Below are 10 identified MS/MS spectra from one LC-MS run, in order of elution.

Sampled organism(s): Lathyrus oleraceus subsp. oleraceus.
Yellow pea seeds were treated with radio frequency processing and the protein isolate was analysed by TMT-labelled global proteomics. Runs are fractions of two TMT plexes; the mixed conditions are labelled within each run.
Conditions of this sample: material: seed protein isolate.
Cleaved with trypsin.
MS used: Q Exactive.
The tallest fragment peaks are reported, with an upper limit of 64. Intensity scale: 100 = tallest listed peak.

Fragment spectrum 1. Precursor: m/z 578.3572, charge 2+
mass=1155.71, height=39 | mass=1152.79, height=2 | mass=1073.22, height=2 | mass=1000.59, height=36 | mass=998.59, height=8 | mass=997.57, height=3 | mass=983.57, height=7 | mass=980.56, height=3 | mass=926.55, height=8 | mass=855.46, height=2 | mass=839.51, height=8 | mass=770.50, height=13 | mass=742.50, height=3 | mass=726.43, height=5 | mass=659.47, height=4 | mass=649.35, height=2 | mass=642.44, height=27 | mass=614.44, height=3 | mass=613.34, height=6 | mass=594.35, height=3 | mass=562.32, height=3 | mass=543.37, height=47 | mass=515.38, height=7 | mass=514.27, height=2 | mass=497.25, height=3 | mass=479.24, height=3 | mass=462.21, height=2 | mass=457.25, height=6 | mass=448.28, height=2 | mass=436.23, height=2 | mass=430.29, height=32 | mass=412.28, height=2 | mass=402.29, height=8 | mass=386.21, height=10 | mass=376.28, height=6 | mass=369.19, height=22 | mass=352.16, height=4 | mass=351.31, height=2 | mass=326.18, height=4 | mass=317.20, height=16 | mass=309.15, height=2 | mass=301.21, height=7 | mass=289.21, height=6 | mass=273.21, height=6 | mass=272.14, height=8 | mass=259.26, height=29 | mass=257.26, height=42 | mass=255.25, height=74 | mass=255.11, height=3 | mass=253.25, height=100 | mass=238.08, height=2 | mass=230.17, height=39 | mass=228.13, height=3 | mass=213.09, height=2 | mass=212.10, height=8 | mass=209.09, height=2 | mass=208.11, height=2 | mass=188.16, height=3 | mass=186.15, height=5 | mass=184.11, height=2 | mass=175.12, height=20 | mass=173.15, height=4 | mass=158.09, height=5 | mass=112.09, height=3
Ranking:
1. (tmt)-SLIVQPNR (0.99)
Precursor mass error: +2.1 ppm
Ion assignments:
y(1) 175.12
y(3) 386.21
y(4) 514.27
y(5) 613.34
y(6) 726.43
y(7) 839.51
b(1) 317.20
b(2) 430.29
b(3) 543.37
b(4) 642.44
b(5) 770.50
y(1)-NH3 158.09
y(2)-NH3 272.14
y(3)-NH3 369.19
y(4)-NH3 497.25
b(2)-H2O 412.28
a(1) 289.21
a(2) 402.29
a(3) 515.38
a(4) 614.44
a(5) 742.50
prec 1155.71
immonium R-NH3 112.09
whole tag 230.17

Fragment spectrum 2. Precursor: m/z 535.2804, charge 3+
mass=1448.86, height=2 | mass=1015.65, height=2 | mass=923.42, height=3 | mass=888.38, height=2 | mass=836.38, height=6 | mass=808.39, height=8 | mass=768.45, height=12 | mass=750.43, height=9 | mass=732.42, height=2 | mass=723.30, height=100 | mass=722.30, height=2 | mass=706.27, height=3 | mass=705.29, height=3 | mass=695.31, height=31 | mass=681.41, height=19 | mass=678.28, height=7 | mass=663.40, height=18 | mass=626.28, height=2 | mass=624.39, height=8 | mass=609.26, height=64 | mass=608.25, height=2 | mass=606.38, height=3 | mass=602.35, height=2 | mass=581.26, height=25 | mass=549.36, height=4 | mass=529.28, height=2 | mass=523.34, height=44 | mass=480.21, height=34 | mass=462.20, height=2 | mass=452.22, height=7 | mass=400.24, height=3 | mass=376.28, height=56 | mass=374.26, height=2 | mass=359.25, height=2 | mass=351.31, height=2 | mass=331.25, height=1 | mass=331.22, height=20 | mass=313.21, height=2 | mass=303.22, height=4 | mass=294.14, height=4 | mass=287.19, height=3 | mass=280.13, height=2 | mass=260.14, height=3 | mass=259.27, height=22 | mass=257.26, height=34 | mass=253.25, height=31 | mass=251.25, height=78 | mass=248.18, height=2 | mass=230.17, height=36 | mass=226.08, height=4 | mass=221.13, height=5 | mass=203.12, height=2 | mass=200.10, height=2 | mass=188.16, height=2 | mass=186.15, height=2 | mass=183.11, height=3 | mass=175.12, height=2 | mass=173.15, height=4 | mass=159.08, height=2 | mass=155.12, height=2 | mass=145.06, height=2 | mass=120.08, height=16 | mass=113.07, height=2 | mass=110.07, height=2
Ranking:
1. [+229.1629]-TC[+45.9877]ENLSGTFK[+229.1629] (0.90)
Ion assignments:
y(1) 376.28
y(2) 523.34
y(3) 624.39
y(4) 681.41
y(5) 768.45
b(1) 331.22
b(2) 480.21
b(3) 609.26
b(4) 723.30
b(5) 836.38
b(6) 923.42
y(1)-NH3 359.25
y(3)-H2O 606.38
y(4)-H2O 663.40
y(5)-H2O 750.43
b(2)-H2O 462.20
b(4)-H2O 705.29
b(4)-NH3 706.27
a(1) 303.22
a(2) 452.22
a(3) 581.26
a(4) 695.31
a(5) 808.39
int SG 145.06
int GT 159.08
immonium F 120.08
whole tag 230.17

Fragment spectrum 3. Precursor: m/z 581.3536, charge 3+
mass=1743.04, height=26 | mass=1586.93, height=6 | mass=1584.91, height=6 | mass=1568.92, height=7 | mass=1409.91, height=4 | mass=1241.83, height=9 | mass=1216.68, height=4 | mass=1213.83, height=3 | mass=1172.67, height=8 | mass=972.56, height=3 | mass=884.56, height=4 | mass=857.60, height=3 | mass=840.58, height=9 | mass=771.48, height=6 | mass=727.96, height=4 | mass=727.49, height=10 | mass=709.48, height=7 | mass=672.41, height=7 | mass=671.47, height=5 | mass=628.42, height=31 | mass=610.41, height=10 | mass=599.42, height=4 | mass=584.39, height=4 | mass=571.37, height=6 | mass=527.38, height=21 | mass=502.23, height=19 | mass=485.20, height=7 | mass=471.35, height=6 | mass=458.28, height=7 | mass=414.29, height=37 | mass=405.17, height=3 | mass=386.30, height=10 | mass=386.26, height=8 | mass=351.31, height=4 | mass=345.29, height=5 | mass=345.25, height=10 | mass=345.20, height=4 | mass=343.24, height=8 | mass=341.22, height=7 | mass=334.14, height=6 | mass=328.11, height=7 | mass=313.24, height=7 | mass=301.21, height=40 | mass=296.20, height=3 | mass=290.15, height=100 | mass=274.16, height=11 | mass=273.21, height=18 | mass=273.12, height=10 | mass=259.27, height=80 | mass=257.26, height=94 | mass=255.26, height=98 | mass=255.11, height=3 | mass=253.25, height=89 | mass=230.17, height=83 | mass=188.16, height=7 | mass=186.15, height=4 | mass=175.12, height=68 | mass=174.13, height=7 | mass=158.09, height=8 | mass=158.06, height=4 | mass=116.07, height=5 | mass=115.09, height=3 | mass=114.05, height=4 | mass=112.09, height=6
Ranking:
1. (tmt)-RRLDIK(tmt)PDDR (0.99)
Precursor mass error: +1.4 ppm; Taxon: Pisum sativum
Ion assignments:
y(1) 175.12
y(2) 290.15
y(3) 405.17
y(4) 502.23
y(6) 972.56
y(1)-NH3 158.09
y(2)-NH3 273.12
y(4)-NH3 485.20
immonium R-NH3 112.09
whole tag 230.17

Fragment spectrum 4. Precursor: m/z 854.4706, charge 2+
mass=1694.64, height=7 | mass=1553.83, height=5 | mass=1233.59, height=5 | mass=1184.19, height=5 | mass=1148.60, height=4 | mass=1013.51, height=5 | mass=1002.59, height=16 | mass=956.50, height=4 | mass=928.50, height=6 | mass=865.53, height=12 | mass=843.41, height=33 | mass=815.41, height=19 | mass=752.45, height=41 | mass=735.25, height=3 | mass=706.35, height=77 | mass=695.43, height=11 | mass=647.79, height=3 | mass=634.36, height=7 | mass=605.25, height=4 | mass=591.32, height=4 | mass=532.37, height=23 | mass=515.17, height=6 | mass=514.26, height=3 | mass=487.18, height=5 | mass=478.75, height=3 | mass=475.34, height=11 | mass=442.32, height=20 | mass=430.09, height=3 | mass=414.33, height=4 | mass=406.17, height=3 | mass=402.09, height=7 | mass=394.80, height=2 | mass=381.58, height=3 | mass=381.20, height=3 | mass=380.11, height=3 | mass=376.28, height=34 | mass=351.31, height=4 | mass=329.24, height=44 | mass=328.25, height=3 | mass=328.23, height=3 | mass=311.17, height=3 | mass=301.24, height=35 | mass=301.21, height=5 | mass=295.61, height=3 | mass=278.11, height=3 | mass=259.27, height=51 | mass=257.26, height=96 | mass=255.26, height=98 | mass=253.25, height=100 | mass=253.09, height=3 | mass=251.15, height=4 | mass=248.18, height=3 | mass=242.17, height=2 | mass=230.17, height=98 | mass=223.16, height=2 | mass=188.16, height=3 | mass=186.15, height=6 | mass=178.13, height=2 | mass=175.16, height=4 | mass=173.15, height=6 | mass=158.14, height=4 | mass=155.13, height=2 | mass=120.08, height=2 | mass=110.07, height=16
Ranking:
1. [+229.1629]-VIC[+45.9877]DHLGYGVK[+229.1629] (0.90)
Taxon: Pisum sativum
Ion assignments:
y(1) 376.28
y(2) 475.34
y(3) 532.37
y(4) 695.43
y(5) 752.45
y(6) 865.53
y(7) 1002.59
b(1) 329.24
b(2) 442.32
b(3) 591.32
b(4) 706.35
b(5) 843.41
b(6) 956.50
b(6) 2+ 478.75
b(7) 1013.51
b(9) 1233.59
a(1) 301.24
a(2) 414.33
a(5) 815.41
a(6) 928.50
int GYG 278.11
int C[+45.9877]DH 402.09
int IC[+45.9877]DH 515.17
immonium H 110.07
whole tag 230.17

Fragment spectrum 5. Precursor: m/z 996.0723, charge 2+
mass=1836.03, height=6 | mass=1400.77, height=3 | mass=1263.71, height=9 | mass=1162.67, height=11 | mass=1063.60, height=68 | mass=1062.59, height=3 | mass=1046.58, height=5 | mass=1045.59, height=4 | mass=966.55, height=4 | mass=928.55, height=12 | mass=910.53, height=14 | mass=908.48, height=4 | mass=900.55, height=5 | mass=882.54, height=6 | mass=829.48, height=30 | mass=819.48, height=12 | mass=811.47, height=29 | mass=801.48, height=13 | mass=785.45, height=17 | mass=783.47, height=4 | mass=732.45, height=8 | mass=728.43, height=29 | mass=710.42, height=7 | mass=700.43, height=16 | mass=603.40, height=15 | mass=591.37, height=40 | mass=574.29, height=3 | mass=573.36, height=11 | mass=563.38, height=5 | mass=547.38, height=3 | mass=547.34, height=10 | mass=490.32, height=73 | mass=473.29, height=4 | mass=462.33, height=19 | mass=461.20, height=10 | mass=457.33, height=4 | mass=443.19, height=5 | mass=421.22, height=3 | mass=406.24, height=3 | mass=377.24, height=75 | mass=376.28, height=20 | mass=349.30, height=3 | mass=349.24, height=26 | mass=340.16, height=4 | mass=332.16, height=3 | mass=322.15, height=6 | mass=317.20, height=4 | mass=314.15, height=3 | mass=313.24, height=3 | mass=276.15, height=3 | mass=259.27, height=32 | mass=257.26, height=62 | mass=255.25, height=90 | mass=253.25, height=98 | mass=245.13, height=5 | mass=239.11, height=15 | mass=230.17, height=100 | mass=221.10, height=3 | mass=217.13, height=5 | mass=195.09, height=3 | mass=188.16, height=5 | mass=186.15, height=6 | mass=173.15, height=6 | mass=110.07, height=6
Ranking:
1. (tmt)-FITHTVPFSEINK(tmt) (0.99)
Precursor mass error: +0.4 ppm
Ion assignments:
y(1) 376.28
y(3) 603.40
y(4) 732.45
y(5) 819.48
y(6) 966.55
y(7) 1063.60
y(8) 1162.67
y(9) 1263.71
y(10) 1400.77
b(1) 377.24
b(2) 490.32
b(3) 591.37
b(4) 728.43
b(5) 829.48
b(6) 928.55
y(2)-NH3 473.29
y(7)-H2O 1045.59
y(7)-NH3 1046.58
b(3)-H2O 573.36
b(4)-H2O 710.42
b(5)-H2O 811.47
b(6)-H2O 910.53
a(1) 349.24
a(2) 462.33
a(3) 563.38
a(4) 700.43
a(5) 801.48
a(6) 900.55
int PF-CO 217.13
int TH-H2O 221.10
int TH 239.11
int PF 245.13
int PFS-H2O 314.15
int THT-H2O 322.15
int PFS 332.16
int THT 340.16
int PFSE 461.20
int PFSEI 574.29
immonium H 110.07
whole tag 230.17

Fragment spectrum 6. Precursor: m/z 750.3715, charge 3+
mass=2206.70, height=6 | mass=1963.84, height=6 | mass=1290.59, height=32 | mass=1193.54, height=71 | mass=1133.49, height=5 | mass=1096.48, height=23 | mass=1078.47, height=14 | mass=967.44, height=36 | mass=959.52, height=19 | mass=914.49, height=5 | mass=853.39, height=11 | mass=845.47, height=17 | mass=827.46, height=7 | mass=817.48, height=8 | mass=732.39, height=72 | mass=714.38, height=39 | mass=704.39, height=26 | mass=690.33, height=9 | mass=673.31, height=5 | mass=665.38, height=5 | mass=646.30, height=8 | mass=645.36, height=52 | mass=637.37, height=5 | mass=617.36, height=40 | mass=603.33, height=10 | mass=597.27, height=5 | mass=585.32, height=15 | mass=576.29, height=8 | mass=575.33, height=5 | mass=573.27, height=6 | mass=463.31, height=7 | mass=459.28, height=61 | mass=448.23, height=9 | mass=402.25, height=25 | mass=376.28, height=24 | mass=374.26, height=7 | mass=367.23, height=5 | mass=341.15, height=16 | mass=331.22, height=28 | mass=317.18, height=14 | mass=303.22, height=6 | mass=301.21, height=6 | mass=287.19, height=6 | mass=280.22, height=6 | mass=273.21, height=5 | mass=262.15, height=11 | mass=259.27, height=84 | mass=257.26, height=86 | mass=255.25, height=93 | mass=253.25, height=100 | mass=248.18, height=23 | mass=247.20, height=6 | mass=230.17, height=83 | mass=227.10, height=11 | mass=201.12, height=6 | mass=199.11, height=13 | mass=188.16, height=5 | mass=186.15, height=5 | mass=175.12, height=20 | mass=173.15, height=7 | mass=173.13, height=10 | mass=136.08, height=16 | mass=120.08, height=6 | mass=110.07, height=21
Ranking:
1. (tmt)-TAGWSLNPPENYNQWSR (0.99)
Precursor mass error: +2.8 ppm; Taxon: Pisum sativum
Ion assignments:
y(1) 175.12
y(2) 262.15
y(3) 448.23
y(4) 576.29
y(5) 690.33
y(6) 853.39
y(7) 967.44
y(8) 1096.48
y(9) 1193.54
y(9) 2+ 597.27
y(10) 1290.59
b(1) 331.22
b(2) 402.25
b(3) 459.28
b(4) 645.36
b(5) 732.39
b(6) 845.47
b(7) 959.52
y(5)-NH3 673.31
y(8)-H2O 1078.47
b(5)-H2O 714.38
b(6)-H2O 827.46
a(1) 303.22
a(2) 374.26
a(4) 617.36
a(5) 704.39
a(6) 817.48
int SL-CO 173.13
int PE-CO 199.11
int SL 201.12
int PE 227.10
int PEN 341.15
immonium Y 136.08
whole tag 230.17

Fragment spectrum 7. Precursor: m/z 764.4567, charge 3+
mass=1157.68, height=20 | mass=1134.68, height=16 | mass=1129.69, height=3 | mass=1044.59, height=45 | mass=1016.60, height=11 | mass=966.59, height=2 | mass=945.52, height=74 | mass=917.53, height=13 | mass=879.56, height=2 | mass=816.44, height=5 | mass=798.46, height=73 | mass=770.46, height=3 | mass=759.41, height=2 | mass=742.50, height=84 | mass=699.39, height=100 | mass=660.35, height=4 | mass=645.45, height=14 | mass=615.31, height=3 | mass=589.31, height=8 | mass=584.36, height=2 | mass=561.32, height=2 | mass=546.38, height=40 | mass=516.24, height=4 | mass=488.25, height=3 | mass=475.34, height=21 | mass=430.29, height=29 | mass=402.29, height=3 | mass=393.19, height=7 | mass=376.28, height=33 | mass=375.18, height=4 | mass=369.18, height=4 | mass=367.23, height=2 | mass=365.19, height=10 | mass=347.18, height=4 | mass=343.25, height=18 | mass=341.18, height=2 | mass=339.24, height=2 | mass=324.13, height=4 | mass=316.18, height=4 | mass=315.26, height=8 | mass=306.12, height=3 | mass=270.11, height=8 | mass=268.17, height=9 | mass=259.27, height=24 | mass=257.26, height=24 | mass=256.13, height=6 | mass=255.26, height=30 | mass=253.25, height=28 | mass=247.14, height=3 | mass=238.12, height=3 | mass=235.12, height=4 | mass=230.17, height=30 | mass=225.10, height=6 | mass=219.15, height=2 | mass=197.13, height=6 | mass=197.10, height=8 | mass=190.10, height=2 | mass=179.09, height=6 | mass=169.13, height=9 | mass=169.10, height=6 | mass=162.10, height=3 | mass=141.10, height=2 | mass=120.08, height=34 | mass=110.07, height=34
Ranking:
1. (tmt)-LSPGDVFVIPASHPVAVK(tmt) (0.99)
Precursor mass error: +1.2 ppm; Taxon: Pisum sativum
Ion assignments:
y(1) 376.28
y(2) 475.34
y(3) 546.38
y(4) 645.45
y(5) 742.50
y(6) 879.56
y(7) 966.59
y(9) 1134.68
b(1) 343.25
b(2) 430.29
b(4) 584.36
b(5) 699.39
b(6) 798.46
b(7) 945.52
b(8) 1044.59
b(9) 1157.68
a(1) 315.26
a(2) 402.29
a(6) 770.46
a(7) 917.53
a(8) 1016.60
a(9) 1129.69
int PA-CO 141.10
int PA 169.10
int PV-CO 169.13
int SH-CO 197.10
int PV 197.13
int VF-CO 219.15
int SH 225.10
int HP 235.12
int PAS-H2O 238.12
int VF 247.14
int PAS 256.13
int PVA 268.17
int PGD 270.11
int PVAV 367.23
int PGDV 369.18
int PASH 393.19
int PGDVF 516.24
int PGDVFV 615.31
immonium H 110.07
immonium F 120.08
whole tag 230.17

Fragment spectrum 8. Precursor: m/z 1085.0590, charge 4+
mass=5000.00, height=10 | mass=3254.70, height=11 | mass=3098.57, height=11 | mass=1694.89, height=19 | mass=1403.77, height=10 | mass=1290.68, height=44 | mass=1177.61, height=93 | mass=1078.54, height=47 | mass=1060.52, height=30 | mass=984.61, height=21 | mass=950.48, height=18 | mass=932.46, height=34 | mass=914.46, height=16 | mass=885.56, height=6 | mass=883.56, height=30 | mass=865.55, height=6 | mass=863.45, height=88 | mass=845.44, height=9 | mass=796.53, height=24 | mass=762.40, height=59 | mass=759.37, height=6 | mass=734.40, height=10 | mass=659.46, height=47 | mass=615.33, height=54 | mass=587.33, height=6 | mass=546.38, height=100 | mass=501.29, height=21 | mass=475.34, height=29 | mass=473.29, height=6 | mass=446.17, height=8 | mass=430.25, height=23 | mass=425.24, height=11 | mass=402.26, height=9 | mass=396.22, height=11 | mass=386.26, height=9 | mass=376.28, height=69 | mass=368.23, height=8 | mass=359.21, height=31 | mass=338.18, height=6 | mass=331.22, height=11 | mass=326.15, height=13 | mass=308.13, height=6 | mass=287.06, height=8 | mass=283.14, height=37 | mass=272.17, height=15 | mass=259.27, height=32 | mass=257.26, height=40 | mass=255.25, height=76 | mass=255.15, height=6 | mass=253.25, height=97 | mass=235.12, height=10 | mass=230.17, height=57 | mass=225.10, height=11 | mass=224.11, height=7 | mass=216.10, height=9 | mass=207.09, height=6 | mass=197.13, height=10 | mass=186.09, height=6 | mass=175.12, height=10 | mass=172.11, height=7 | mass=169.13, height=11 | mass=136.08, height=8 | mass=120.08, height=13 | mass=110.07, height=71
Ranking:
1. [+229.1629]-EAANFTSQVIIMNHPGQIGNGYAPVLDC[+45.9877]HTSHIAVK[+229.1629] (0.90)
Ion assignments:
y(1) 376.28
y(2) 475.34
y(3) 546.38
y(4) 659.46
y(5) 796.53
y(6) 883.56
y(7) 984.61
y(13) 1694.89
b(1) 359.21
b(2) 430.25
b(3) 501.29
b(4) 615.33
b(5) 762.40
b(6) 863.45
b(7) 950.48
b(8) 1078.54
b(9) 1177.61
b(10) 1290.68
b(11) 1403.77
y(6)-H2O 865.55
b(6)-H2O 845.44
b(7)-H2O 932.46
b(8)-H2O 1060.52
a(1) 331.22
a(2) 402.26
a(3) 473.29
a(4) 587.33
a(5) 734.40
int PV-CO 169.13
int AN 186.09
int PV 197.13
int SH-H2O 207.09
int SQ 216.10
int SH 225.10
int HP 235.12
int PGQ 283.14
int C[+45.9877]H 287.06
int HTS-H2O 308.13
int HTS 326.15
int SHI 338.18
int PGQI 396.22
int PVLD 425.24
immonium H 110.07
immonium F 120.08
immonium Y 136.08
whole tag 230.17

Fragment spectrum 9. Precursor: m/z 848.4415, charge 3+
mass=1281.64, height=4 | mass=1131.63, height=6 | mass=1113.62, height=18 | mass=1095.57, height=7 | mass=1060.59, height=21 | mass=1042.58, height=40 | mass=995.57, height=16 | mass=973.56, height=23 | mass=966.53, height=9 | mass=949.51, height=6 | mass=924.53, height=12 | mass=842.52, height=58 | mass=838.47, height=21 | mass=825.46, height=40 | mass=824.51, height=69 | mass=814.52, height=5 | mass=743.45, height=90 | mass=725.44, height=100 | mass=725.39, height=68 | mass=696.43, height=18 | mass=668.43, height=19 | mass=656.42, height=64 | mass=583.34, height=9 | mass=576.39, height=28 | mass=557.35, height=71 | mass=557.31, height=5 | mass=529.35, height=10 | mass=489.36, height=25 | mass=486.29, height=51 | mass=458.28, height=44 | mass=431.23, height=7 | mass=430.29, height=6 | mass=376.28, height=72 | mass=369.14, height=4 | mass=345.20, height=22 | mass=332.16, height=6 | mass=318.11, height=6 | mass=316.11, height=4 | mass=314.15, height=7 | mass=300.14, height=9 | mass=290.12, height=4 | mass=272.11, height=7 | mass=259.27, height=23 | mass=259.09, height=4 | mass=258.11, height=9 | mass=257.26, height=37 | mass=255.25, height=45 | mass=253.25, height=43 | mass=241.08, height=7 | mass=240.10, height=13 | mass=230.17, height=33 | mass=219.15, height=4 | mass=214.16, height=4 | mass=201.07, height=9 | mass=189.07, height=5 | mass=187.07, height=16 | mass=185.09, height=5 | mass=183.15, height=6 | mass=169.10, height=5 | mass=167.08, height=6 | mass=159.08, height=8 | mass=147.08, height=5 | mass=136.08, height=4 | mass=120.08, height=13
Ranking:
1. [+229.1629]-DLVVSVMSAMGEEQIC[+45.9877]SLK[+229.1629] (0.90)
Taxon: Pisum sativum
Ion assignments:
y(1) 376.28
y(2) 489.36
y(3) 576.39
y(4) 725.39
y(5) 838.47
y(6) 966.53
y(7) 1095.57
y(9) 1281.64
b(1) 345.20
b(2) 458.28
b(3) 557.35
b(4) 656.42
b(5) 743.45
b(6) 842.52
b(7) 973.56
b(8) 1060.59
b(9) 1131.63
y(6)-NH3 949.51
b(5)-H2O 725.44
b(6)-H2O 824.51
b(8)-H2O 1042.58
b(9)-H2O 1113.62
a(2) 430.29
a(3) 529.35
a(6) 814.52
int SA 159.08
int GE 187.07
int MG 189.07
int EQ-H2O 240.10
int EE-H2O 241.08
int EQ 258.11
int EE 259.09
int MSA-H2O 272.11
int MSA 290.12
int GEE 316.11
int MGE 318.11
whole tag 230.17

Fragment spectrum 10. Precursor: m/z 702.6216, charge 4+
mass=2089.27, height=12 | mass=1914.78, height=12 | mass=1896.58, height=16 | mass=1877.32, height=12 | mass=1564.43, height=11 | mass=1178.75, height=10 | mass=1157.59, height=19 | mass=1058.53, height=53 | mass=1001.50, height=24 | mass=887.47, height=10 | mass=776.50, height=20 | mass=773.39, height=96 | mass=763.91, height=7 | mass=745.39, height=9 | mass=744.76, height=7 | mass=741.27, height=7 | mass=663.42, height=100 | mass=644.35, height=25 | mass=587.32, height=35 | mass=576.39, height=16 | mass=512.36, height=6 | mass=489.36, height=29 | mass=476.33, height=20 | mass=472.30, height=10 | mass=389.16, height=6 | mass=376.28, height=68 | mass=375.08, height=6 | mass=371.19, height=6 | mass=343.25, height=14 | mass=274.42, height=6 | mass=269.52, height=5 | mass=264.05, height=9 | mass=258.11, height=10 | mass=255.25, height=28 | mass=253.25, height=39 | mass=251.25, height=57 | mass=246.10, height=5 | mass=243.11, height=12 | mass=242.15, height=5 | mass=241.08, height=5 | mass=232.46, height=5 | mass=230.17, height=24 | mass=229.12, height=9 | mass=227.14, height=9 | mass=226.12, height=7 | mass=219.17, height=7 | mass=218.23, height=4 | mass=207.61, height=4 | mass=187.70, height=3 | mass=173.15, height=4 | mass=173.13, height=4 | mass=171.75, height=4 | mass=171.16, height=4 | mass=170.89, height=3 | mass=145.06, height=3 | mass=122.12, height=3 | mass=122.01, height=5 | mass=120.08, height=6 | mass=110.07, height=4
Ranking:
1. [+229.1629]-LEDGELDGVC[+45.9877]NQLQELISSLK[+229.1629] (0.90)
Taxon: Pisum sativum
Ion assignments:
y(1) 376.28
y(2) 489.36
y(3) 576.39
y(4) 663.42
y(5) 776.50
b(1) 343.25
b(2) 472.30
b(3) 587.32
b(4) 644.35
b(5) 773.39
b(7) 1001.50
b(8) 1058.53
b(9) 1157.59
a(5) 745.39
int LD 229.12
int QL 242.15
int NQ 243.11
int QE 258.11
int C[+45.9877]N 264.05
int LQE 371.19
whole tag 230.17